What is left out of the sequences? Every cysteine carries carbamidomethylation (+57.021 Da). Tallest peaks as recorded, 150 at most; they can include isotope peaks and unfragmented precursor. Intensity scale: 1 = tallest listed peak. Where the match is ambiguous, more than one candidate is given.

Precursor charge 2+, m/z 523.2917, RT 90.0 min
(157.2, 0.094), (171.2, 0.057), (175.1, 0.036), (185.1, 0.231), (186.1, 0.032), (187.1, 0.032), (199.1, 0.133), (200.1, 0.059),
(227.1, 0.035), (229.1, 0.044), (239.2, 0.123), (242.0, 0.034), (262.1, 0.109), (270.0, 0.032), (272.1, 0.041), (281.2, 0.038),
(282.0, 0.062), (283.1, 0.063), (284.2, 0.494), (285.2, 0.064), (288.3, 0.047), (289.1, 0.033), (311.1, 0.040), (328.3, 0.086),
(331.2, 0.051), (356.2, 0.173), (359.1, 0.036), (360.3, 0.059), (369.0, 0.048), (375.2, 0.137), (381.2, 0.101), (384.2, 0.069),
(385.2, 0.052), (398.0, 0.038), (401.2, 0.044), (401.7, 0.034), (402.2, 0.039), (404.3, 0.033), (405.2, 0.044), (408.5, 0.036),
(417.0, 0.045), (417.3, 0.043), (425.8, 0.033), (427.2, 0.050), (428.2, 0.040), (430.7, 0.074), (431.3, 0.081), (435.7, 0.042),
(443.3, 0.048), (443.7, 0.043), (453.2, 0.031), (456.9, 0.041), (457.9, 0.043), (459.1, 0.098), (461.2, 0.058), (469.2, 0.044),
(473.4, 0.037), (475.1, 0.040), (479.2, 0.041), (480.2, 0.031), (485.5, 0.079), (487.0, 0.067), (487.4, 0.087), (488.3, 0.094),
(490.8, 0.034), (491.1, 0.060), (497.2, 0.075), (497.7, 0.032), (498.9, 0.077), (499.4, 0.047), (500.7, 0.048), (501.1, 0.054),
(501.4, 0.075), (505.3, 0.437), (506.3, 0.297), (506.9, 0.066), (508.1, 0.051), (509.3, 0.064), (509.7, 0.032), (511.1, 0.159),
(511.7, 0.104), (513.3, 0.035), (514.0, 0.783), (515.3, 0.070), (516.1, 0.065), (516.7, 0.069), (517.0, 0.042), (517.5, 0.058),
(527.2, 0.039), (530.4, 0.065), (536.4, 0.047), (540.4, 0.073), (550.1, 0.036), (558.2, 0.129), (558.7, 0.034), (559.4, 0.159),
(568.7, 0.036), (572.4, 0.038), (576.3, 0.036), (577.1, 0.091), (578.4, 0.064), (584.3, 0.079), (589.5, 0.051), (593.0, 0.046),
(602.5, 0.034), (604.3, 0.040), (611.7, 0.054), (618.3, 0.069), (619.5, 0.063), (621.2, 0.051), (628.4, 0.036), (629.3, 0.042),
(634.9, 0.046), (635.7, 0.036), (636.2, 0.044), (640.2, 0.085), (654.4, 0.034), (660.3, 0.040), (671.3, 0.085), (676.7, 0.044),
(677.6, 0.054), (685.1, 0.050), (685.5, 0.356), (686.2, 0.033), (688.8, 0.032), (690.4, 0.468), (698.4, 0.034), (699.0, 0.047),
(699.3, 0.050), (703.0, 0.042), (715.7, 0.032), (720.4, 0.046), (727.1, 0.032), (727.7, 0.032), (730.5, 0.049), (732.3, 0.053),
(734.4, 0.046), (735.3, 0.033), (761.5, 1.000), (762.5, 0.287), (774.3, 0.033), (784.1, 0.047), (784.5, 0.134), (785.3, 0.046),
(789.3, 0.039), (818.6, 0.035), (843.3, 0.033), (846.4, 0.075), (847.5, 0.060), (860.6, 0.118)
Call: GAAGVMALLSR
Estimated probability: 99%
Close rivals: nothing close
Precursor error: -5.9 ppm | Share of listed intensity explained: 21% | Precursor neutral mass: 1044.569 Da
Ion assignments:
y1+: 175.1
y2+: 262.1
y3+: 375.2
y4+: 488.3
y5+: 559.4
y6+: 690.4
b5+: 356.2
b6+: 487.4
b7+: 558.2
b8+: 671.3
b9+: 784.5
y1-H2O+: 157.2
b4-H2O+: 239.2
precursor-H2O++: 514.0

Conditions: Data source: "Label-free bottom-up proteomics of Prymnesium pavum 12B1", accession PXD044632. Sampled organism(s): Prymnesium parvum. Sample details: strain: 12B1; material: lyophilized cell pellet; extract: tryptic peptides (urea/SDS lysate). Proteins were proteolysed with trypsin. The peptide ions were fragmented by CID; the mass spectrometer was Orbitrap Fusion. Fragment masses are of low resolution, good to about 0.5 m/z.